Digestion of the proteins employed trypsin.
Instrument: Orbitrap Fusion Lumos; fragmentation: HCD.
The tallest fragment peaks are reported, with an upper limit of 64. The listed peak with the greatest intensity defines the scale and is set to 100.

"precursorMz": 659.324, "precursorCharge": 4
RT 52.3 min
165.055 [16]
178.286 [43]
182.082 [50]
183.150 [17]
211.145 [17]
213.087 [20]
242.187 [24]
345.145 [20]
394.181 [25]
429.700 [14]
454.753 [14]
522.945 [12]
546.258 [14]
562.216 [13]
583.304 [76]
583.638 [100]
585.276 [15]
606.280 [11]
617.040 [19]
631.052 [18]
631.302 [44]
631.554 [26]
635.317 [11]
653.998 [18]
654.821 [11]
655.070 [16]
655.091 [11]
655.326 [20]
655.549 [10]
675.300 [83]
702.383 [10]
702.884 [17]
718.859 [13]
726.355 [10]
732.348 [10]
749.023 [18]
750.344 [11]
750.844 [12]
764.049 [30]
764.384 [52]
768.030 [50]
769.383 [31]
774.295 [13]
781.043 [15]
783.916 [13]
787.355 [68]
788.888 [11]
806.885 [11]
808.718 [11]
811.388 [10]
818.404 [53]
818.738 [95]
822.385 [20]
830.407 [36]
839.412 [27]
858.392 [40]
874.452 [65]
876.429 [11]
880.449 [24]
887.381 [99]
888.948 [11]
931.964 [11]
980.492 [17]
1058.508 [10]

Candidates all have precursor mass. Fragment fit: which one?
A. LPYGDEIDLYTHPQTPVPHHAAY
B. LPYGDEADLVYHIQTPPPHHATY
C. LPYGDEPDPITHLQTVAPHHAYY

Option: C; peptide: LPYGDEPDPITHLQTVAPHHAYY. Matching b and y ions: 8 for A, 9 for B and 24 for C.

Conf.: 99%
Identified fragments: 182.082 (y1 +Y), 345.145 (y2 +Y), 787.355 (y6), 394.181 (y6(2+)), 858.392 (y7 +A), 429.700 (y7(2+)), 1058.508 (y9 +TV), 718.859 (y12(2+) +HLQ), 769.383 (y13(2+) +T), 874.452 (y15(2+) +PI), 583.304 (y15(3+)), 931.964 (y16(2+) +D), 980.492 (y17(2+) +P), 653.998 (y17(3+)), 808.718 (y21(3+)), 631.052 (y22(4+) +P), 211.145 (b2 +LP), 546.258 (b5 +YGD), 675.300 (b6 +E), 887.381 (b8 +PD), 788.888 (b14(2+)), 839.412 (b15(2+) +T), 888.948 (b16(2+) +V), 764.049 (b21(3+)), 818.404 (b22(3+) +Y), 585.276 (y10-NH3(2+)), 830.407 (b15-H2O(2+)), 183.150 (a2), 654.821 (parent-H2O(4+)), 655.070 (parent-NH3(4+)), 213.087 (internal-PD), 562.216 (internal-PYGDE), 606.280 (internal-PHHAY), 583.638 (y15(3+) isotope), 631.302 (y22(4+) isotope), 631.554 (y22(4+) 2nd isotope), 655.326 (parent-NH3(4+) isotope), 764.384 (b21(3+) isotope), 818.738 (b22(3+) isotope)